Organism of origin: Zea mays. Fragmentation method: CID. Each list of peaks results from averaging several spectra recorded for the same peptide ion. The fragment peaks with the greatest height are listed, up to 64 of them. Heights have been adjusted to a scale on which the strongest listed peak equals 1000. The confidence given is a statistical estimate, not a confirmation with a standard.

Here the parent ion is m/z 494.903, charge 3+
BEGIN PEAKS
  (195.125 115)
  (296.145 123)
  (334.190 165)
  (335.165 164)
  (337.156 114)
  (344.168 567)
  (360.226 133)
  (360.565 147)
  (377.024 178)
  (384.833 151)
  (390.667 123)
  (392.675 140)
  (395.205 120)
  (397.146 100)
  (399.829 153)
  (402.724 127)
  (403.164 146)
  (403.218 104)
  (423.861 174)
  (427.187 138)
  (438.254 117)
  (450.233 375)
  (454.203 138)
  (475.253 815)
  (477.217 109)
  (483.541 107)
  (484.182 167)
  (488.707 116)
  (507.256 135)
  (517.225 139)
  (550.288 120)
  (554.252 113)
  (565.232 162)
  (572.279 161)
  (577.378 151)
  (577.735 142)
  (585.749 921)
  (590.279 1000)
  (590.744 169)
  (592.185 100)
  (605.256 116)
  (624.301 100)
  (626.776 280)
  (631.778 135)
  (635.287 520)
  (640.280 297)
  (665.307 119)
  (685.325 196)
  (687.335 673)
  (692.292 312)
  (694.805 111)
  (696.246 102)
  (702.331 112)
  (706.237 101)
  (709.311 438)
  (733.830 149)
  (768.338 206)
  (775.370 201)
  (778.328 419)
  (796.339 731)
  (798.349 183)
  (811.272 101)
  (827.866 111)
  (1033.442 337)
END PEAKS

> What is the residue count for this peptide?
Residues: 14.

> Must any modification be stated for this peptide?
Yes, namely deamidation on N11.

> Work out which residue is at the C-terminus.
That is arginine (R).

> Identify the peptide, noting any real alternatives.
#1 NVVHGSDSPDN[Deamidated]GKR (99%)

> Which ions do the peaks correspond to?
- 296.145: b3-NH3
- 335.165: y6-H2O 2+
- 344.168: y6 2+
- 360.226: y3
- 397.146: internal HGSD
- 423.861: y12 3+
- 450.233: b4
- 475.253: y4
- 488.707: y9 2+
- 507.256: b5
- 517.225: y10 2+
- 572.279: y5-H2O
- 585.749: y11 2+
- 590.279: y5
- 590.744: b12 2+
- 626.776: y12-NH3 2+
- 635.287: y12 2+
- 687.335: y6
- 692.292: b7-NH3
- 709.311: b7
- 768.338: a8
- 778.328: b8-H2O
- 796.339: b8
- 1033.442: y10